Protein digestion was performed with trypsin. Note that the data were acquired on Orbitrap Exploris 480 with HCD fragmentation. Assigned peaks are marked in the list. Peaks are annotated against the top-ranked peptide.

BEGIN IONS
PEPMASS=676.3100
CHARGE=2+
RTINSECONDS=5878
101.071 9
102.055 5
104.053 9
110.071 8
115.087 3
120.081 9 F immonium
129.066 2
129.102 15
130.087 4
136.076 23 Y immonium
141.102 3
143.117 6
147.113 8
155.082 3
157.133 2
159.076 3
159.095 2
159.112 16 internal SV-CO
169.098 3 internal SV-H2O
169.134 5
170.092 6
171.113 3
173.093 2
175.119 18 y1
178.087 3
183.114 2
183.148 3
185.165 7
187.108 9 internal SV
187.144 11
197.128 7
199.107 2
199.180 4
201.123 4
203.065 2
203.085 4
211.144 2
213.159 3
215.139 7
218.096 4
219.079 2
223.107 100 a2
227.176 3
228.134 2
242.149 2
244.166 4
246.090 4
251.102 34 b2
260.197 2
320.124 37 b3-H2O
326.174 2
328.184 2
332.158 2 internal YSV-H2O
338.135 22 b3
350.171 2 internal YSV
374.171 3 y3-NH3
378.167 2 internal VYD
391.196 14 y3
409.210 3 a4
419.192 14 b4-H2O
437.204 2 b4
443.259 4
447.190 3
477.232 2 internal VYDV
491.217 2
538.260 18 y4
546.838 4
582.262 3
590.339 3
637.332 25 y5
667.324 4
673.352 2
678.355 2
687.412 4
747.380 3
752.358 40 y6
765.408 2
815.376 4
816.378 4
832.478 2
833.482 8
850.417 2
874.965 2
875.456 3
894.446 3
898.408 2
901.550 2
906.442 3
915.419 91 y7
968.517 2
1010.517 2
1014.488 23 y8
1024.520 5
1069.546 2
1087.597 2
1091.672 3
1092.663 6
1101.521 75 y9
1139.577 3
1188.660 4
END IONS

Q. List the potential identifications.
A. SYSVYDVFTDR (0.99)

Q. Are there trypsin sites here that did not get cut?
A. No site was missed.